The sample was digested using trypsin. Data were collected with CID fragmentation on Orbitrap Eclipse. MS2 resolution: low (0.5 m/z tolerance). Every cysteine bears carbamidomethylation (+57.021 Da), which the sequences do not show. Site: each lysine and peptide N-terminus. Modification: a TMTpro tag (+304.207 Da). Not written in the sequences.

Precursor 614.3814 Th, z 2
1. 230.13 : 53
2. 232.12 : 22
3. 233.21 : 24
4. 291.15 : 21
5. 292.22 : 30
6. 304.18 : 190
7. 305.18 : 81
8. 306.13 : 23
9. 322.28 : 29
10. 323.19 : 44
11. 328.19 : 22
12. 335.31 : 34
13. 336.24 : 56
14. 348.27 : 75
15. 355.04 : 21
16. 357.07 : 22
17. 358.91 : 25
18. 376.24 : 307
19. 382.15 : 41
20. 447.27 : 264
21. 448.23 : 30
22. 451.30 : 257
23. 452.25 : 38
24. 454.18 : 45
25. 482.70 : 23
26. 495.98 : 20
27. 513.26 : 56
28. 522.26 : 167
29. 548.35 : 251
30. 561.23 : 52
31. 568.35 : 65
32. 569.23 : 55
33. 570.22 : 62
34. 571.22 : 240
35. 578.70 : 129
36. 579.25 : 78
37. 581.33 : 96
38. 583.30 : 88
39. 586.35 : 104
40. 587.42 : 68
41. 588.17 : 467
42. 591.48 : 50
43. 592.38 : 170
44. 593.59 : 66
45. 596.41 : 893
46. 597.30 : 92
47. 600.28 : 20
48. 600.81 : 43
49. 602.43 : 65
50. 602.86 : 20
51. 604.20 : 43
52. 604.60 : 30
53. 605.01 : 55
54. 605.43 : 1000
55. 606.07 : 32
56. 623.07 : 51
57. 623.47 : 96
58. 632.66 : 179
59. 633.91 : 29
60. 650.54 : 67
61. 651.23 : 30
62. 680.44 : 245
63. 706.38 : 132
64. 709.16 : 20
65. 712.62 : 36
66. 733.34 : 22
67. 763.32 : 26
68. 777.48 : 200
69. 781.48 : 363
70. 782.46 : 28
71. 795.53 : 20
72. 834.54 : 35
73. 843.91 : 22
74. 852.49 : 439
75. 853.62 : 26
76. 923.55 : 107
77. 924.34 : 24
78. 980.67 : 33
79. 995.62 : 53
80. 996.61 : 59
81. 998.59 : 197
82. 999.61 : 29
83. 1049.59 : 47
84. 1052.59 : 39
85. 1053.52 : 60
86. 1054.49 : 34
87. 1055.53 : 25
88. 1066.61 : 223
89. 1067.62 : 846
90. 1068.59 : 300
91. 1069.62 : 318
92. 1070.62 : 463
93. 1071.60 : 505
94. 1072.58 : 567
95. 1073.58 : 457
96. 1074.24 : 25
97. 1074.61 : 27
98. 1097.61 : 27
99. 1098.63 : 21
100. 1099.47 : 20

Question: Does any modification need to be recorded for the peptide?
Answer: Nope.

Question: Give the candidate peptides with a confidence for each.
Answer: AATGTAK 0.99

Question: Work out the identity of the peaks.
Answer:
mz,ion
852.49,y6
781.48,y5
376.24,b1
447.27,b2
451.30,y1
548.35,b3
680.44,y4
777.48,b6
522.26,y2
706.38,b5
623.47,y3
348.27,a1
452.25,y1 13C
834.54,y6-H2O
448.23,b2 13C
782.46,y5 13C
853.62,y6 13C

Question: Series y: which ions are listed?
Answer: y1, y2, y3, y4, y5 and y6.

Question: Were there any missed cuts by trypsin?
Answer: It has none.